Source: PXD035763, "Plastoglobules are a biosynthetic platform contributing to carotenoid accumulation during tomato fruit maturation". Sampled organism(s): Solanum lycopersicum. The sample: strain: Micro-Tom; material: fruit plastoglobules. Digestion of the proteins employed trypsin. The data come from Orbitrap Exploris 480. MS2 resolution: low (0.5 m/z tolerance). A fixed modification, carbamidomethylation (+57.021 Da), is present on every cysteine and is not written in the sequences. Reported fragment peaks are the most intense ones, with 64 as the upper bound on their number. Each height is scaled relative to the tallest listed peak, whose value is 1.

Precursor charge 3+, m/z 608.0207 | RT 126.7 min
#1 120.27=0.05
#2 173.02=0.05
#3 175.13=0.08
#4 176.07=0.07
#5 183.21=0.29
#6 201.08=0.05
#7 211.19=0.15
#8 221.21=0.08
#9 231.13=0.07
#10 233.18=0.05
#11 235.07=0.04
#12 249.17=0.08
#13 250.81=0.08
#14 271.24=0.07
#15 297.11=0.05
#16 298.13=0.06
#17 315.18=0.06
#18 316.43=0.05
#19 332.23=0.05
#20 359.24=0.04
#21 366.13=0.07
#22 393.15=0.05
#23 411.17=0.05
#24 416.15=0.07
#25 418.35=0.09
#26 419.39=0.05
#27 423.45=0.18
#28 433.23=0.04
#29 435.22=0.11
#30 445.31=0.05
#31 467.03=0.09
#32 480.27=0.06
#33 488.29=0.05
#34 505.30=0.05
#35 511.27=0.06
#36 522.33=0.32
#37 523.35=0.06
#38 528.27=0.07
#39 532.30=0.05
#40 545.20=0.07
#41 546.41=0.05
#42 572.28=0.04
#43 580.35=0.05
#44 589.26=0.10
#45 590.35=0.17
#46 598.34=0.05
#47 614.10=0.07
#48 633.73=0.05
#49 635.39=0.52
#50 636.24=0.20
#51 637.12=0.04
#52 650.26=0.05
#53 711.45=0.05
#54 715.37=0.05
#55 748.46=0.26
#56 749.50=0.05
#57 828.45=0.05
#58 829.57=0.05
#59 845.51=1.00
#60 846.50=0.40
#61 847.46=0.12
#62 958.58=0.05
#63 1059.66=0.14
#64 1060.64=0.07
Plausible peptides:
1. FTTVNSLTLPILSFLR (almost certain, 99%)
Molecular formula: C86H140N20O23 | Theoretical neutral mass: 1821.0400 Da | Explained intensity: 57% | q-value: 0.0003 | Order taken from the database: F1-T2, T3-S6, F14-L15
Annotated peaks:
m/z 175.13: y_1
m/z 435.22: y_3
m/z 522.33: y_4
m/z 635.39: y_5
m/z 748.46: y_6
m/z 845.51: y_7
m/z 423.45: y_7^2+
m/z 958.58: y_8
m/z 1059.66: y_9
m/z 249.17: b_2
m/z 650.26: b_6
m/z 505.30: y_4-17
m/z 828.45: y_7-17
m/z 231.13: b_2-18
m/z 332.23: b_3-18
m/z 221.21: a_2
m/z 523.35: y_4 isotope
m/z 636.24: y_5 isotope
m/z 749.50: y_6 isotope
m/z 846.50: y_7 isotope
m/z 1060.64: y_9 isotope